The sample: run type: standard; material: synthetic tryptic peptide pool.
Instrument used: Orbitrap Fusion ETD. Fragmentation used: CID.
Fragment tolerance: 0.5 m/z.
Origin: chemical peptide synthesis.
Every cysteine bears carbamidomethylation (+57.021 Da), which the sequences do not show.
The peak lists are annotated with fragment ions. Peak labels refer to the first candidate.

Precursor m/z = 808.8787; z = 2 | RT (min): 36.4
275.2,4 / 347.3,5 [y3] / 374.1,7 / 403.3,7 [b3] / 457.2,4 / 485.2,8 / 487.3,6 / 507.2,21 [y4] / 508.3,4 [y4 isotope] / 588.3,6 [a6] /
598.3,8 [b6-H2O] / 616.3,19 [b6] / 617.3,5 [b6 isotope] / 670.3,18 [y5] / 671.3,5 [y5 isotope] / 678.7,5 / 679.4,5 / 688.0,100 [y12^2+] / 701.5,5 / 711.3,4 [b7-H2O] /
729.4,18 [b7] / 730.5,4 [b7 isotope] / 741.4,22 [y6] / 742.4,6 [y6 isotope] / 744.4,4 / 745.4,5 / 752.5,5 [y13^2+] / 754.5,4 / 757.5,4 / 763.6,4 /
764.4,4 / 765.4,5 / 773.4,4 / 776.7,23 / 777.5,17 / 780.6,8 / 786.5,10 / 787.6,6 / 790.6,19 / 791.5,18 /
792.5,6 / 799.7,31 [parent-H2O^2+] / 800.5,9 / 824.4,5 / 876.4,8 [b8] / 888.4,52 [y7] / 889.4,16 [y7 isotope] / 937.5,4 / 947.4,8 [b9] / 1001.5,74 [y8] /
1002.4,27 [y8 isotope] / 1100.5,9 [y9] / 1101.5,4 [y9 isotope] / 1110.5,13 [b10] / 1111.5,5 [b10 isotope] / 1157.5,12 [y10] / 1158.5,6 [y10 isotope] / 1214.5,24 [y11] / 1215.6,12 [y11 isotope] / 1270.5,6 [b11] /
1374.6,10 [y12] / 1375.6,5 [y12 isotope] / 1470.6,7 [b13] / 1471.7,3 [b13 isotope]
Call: LECGGVIM[Oxidation]AYCSLK
Estimated confidence: very strong, 99%
Also possible: none
Formula: C68H113N17O22S3; Theoretical neutral mass: 1615.7408 Da; Precursor error: +1.3 ppm; Precursor neutral mass: 1615.743 Da